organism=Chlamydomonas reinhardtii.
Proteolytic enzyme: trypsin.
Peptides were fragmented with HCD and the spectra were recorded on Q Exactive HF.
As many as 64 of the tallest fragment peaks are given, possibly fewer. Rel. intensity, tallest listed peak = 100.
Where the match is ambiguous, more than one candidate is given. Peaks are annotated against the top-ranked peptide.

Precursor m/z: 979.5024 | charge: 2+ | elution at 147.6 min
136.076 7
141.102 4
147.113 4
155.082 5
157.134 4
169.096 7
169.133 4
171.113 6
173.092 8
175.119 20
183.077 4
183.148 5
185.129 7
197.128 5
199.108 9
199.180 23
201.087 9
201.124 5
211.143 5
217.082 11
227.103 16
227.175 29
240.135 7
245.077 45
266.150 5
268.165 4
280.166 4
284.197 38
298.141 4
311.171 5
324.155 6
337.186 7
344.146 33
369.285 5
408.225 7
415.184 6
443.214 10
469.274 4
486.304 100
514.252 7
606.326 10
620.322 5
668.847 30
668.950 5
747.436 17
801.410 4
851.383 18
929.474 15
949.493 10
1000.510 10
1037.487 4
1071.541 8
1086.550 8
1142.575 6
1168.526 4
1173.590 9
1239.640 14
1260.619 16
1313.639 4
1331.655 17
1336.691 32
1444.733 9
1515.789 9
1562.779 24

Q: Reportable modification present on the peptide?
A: No.

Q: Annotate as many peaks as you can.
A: {"175.12": "y(1) +R", "747.44": "y(7)", "949.49": "y(9) +SD", "1086.55": "y(10) +H", "1173.59": "y(11) +S", "1260.62": "y(12) +S", "1331.66": "y(13) +A", "1444.73": "y(14) +L", "1515.79": "y(15) +A", "245.08": "b(2) +DE", "344.15": "b(3) +V", "443.21": "b(4) +V", "514.25": "b(5) +A", "1313.64": "y(13)-H2O", "217.08": "a(2)", "284.20": "int(VAL)"}

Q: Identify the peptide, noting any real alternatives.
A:
1. DEVVALASSHSDATLSSLR | 99%

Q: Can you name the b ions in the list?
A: b2, b3, b4 and b5.